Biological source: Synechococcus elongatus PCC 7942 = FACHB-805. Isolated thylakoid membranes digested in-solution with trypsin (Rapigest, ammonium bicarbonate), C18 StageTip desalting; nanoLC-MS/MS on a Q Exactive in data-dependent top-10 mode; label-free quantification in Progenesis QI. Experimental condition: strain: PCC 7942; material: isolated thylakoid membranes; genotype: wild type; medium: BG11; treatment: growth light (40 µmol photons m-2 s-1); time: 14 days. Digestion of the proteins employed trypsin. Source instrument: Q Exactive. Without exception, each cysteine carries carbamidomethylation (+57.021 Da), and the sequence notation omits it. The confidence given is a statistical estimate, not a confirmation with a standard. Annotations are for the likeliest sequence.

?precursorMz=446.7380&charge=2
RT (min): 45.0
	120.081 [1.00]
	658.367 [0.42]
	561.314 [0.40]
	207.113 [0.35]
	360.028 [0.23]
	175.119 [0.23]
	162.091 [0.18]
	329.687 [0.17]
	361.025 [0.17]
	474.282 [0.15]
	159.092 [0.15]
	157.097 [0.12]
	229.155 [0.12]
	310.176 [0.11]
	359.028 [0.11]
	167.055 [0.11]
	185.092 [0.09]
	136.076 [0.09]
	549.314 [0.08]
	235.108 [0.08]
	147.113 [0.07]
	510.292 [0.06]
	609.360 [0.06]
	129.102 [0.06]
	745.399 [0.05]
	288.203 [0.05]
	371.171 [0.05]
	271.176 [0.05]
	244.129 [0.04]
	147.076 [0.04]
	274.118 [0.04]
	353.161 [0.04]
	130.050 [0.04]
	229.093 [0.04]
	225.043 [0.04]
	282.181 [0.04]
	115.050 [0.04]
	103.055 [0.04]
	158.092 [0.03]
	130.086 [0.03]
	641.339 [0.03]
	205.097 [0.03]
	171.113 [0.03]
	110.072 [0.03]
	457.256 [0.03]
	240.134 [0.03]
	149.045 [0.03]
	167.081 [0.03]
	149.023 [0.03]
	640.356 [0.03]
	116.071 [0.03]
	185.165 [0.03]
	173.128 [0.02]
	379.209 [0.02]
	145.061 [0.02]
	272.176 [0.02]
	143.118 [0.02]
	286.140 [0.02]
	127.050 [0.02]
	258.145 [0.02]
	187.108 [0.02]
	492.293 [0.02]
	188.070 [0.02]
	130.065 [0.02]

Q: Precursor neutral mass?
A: First m/z − 1.00728, then × 2: 891.461 Da.

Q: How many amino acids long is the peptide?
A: It contains 7 residues.

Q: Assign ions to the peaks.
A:
  120.081 imm(F)
  157.097 int SP-CO
  158.092 y1-NH3
  159.092 imm(W)
  167.081 int SP-H2O
  175.119 y1
  185.092 int SP
  207.113 a2
  235.108 b2
  271.176 y2-NH3
  274.118 int SW
  288.203 y2
  329.687 y5++
  353.161 int PSW-H2O
  371.171 int PSW
  457.256 y3-NH3
  474.282 y3
  561.314 y4
  640.356 y5-H2O
  641.339 y5-NH3
  658.367 y5
  745.399 y6

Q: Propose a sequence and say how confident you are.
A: FSPSWIR 0.99

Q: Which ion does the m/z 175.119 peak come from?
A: Peak m/z 175.119 -> y1: the last residue (R), charge 1+.

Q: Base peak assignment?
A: The ion at m/z 120.081 is imm(F), corresponding to the immonium ion of phenylalanine.